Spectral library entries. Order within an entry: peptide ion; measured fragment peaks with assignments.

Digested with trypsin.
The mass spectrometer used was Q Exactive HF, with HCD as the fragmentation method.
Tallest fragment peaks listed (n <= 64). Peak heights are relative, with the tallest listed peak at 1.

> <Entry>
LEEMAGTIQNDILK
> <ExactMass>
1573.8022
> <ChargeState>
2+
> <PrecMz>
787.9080
120.081:0.150
129.102:0.368 [y1-H2O]
130.086:0.157 [y1-NH3]
136.076:0.171
147.113:0.296 [y1]
157.134:0.049
159.092:0.049
159.112:0.156
173.129:0.052
175.119:0.083
185.092:0.082
185.128:0.061
186.124:0.075
187.108:0.076
197.128:0.063
201.123:0.087
203.084:0.055 [internal MA]
204.134:0.123
215.139:0.771 [a2]
233.096:0.139 [internal EM-CO]
235.075:0.058
242.150:0.056 [internal IQ]
243.134:1.000 [b2]
259.093:0.191 [internal EE]
260.197:0.148 [y2]
261.091:0.101 [internal EM]
302.135:0.156
305.182:0.169
314.118:0.056 [internal EMA-H2O]
332.126:0.053 [internal EMA]
343.157:0.062
358.135:0.098 [internal QND]
372.123:0.102 [internal EEM-H2O]
372.176:0.639 [b3]
373.279:0.067 [y3]
390.133:0.090 [internal EEM]
427.220:0.055
454.178:0.069
471.217:0.109 [internal IQND]
488.311:0.091 [y4]
503.216:0.053 [b4]
567.267:0.048
584.306:0.062
602.353:0.193 [y5]
629.288:0.059
700.327:0.062
712.403:0.059 [y6-H2O]
713.386:0.133 [y6-NH3]
730.410:0.303 [y6]
816.487:0.061
843.503:0.227
944.548:0.199 [y8]
958.428:0.052
983.553:0.077 [y9-H2O]
984.544:0.064 [y9-NH3]
1001.563:0.754 [y9]
1044.521:0.059
1054.593:0.062 [y10-H2O]
1057.497:0.086
1072.600:0.543 [y10]
1160.652:0.059
1203.642:0.215 [y11]
1314.666:0.056 [y12-H2O]
1332.682:0.155 [y12]
//
Est. probability: 99%

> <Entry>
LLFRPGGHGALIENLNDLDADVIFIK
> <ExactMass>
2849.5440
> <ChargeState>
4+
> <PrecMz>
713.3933
120.081:1.000 [imm F]
129.102:0.541 [y1-H2O]
130.066:0.104
130.086:0.525 [y1-NH3]
136.076:0.295
143.118:0.349
145.047:0.119
147.113:0.977 [y1]
159.077:0.193 [internal DA-CO]
169.133:0.320
171.113:0.205
175.118:0.145
183.113:0.308
184.072:0.118
187.072:0.237 [internal DA]
197.129:0.236
199.180:0.636 [a2]
200.140:0.214 [internal NL-CO]
201.123:0.514 [internal DL-CO]
208.475:0.118
215.101:0.122 [internal DV]
227.175:0.265 [b2]
228.135:0.372 [internal NL]
228.635:0.580
229.119:0.334 [internal DL]
230.078:0.324 [internal ND]
233.165:0.294 [internal LF-CO]
244.094:0.154 [internal EN]
260.198:0.317 [y2]
261.161:0.175 [internal LF]
294.145:0.129
302.099:0.385 [internal DAD]
328.188:0.166 [internal DVI]
343.160:0.249 [internal LND]
344.145:0.165 [internal DLD]
357.177:0.167 [internal IEN]
399.222:0.152 [internal ADVI]
401.165:0.394 [internal DADV]
407.264:0.707 [y3]
412.229:0.108
441.203:0.167
470.260:0.122 [internal LIEN]
514.252:0.300
520.351:0.333 [y4]
530.343:0.139 [b4]
531.350:0.139
619.420:0.285 [y5]
661.318:0.132
694.389:0.323
734.446:0.280 [y6]
774.395:0.148 [y22³⁺]
805.482:0.461 [y7]
878.509:0.319 [b8]
904.445:0.173
920.507:0.921 [y8]
1006.560:0.197 [b10]
1033.580:0.234 [y9]
1119.647:0.233 [b11]
1148.632:0.218 [y10]
1233.684:0.125
1477.542:0.125
//
Est. probability: 99%

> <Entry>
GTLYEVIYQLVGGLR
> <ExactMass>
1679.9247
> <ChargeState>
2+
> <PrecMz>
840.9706
120.081:0.043
131.082:0.044 [a2]
136.076:0.506 [imm Y]
141.066:0.060 [b2-H2O]
158.092:0.039 [y1-NH3]
159.076:0.076 [b2]
175.119:0.317 [y1]
185.164:0.041 [internal VI-CO]
201.124:0.042 [internal EV-CO]
213.159:0.041 [internal VI]
215.139:0.043 [internal TL]
226.155:0.046
228.135:0.067 [internal GGL]
229.118:0.052 [internal EV]
249.160:0.199 [internal LY-CO]
254.150:0.785 [b3-H2O]
265.118:0.079 [internal YE-CO]
270.109:0.042
272.161:0.139 [b3]
277.154:0.153 [internal LY]
288.120:0.041
288.204:0.037 [y2]
292.130:0.075 [internal YQ]
293.113:0.330 [internal YE]
338.172:0.048
342.205:0.035 [internal EVI]
345.225:0.131 [y3]
351.168:0.034
369.177:0.047
383.193:0.058
385.219:0.054 [y4-NH3]
392.182:0.155 [internal YEV]
401.202:0.036
402.246:0.487 [y4]
405.213:0.084 [internal IYQ]
406.204:0.118
407.233:0.069
433.172:0.052
435.224:0.067 [b4]
464.253:0.039
482.260:0.065
501.316:0.247 [y5]
504.286:0.034
505.269:0.082 [internal LYEV]
518.265:0.036
536.272:0.058 [a5]
546.256:0.102 [b5-H2O]
564.267:0.081 [b5]
614.399:0.259 [y6]
617.345:0.047
618.323:0.053
635.337:0.047 [a6]
645.325:0.112 [b6-H2O]
663.333:0.072 [b6]
725.436:0.046 [y7-NH3]
742.457:0.362 [y7]
758.413:0.038 [b7-H2O]
905.520:1.000 [y8]
1001.586:0.032 [y9-NH3]
1018.604:0.851 [y9]
1117.672:0.496 [y10]
1228.704:0.037 [y11-H2O]
1246.715:0.443 [y11]
1409.782:0.166 [y12]
//
Est. probability: 99%